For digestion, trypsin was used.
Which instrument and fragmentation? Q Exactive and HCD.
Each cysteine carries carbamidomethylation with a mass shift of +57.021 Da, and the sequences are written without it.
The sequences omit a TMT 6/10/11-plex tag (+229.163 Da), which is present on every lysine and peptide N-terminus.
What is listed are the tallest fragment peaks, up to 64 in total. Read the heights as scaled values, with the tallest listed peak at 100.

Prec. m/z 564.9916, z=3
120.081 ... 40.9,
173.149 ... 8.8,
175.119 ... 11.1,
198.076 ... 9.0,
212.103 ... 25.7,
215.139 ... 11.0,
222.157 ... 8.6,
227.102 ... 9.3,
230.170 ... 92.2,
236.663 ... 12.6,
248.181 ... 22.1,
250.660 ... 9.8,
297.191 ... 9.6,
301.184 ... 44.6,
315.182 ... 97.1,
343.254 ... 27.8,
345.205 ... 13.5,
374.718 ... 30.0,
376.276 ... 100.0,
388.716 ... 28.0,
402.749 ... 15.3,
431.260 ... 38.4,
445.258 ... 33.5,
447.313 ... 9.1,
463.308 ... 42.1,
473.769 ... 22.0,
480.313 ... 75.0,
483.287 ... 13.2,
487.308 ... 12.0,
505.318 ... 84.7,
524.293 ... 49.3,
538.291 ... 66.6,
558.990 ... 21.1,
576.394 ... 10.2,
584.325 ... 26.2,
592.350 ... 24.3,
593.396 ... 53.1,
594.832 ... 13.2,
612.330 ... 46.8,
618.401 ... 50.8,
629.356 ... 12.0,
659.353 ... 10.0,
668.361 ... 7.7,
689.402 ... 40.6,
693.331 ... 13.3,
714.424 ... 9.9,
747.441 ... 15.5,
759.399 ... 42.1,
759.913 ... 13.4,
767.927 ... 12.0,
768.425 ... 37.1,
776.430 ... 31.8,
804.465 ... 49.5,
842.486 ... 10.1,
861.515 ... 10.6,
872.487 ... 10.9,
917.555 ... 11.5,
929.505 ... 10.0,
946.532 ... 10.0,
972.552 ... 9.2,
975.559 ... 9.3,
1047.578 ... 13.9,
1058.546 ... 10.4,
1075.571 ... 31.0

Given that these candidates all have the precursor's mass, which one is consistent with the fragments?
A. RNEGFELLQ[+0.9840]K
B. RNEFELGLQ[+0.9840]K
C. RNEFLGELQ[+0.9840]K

C (RNEFLGELQ[+0.9840]K). In terms of matched b and y ions, the counts are 10 for A, 13 for B and 18 for C.

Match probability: 0.99
Identified fragments: 376.276 (y1), 315.182 (b3 2+), 230.170 (whole tag), 505.318 (y2), 538.291 (b7 2+), 618.401 (y3), 804.465 (y5), 612.330 (b3-NH3), 759.399 (b4-NH3), 120.081 (imm(F)), 445.258 (b5 2+), 776.430 (b4), 1075.571 (b7), 388.716 (b4 2+), 473.769 (b6 2+), 558.990 (p-H2O 3+), 747.441 (y4), 1047.578 (a7), 594.832 (b8 2+), 483.287 (b2-NH3), 487.308 (y2-H2O), 629.356 (b3), 917.555 (y6), 872.487 (b5-NH3), 1058.546 (b7-NH3), 929.505 (b6-NH3), 659.353 (b9 2+), 946.532 (b6), 250.660 (b2 2+)